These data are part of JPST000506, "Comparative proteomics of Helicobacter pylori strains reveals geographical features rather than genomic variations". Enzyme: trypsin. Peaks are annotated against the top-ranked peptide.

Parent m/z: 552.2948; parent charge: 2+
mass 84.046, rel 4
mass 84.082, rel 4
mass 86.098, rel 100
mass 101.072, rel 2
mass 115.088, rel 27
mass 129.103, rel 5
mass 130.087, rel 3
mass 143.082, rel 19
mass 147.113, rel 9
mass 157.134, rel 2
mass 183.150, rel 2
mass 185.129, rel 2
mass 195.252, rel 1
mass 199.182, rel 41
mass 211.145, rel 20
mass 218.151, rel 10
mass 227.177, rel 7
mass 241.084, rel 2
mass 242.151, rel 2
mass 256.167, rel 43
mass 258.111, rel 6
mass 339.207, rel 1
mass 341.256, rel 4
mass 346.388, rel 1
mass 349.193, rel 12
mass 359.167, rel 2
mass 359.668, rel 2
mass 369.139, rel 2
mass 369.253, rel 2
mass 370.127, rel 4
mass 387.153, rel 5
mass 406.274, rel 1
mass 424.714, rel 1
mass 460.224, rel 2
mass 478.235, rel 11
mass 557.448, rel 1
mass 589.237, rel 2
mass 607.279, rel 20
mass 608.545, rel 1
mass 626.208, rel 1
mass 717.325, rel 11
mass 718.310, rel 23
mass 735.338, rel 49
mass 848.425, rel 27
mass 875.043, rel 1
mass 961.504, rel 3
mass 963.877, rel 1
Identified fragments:
y1: 147.113
y2: 218.151
y3: 349.193
y4: 478.235
y5: 607.279
y6: 735.338
y7: 848.425
y7++: 424.714
y8: 961.504
b2: 143.082
b3: 256.167
b4: 369.253
y1-H2O: 129.103
y1-NH3: 130.087
y4-H2O: 460.224
y6-H2O: 717.325
y6-NH3: 718.310
y6-H2O++: 359.167
a2: 115.088
a4: 341.256
int(AL-CO): 157.134
int(AL): 185.129
int(LI-CO): 199.182
int(LI): 227.177
int(IQ): 242.151
int(QE): 258.111
int(QEE): 387.153
E-H2O immonium: 84.046
K-NH3 immonium: 84.082
L/I immonium: 86.098
Q immonium: 101.072
Possible peptides:
- AALIQEEMAK | confident
Modifications: none | Elemental formula: C47H82N12O16S | Precursor mass error: +5.3 ppm | Explained intensity: 91% | Bonds covered: 8 of 9 | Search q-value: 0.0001 | Observed mass: 1102.575 Da | Residues the ladder does not order: none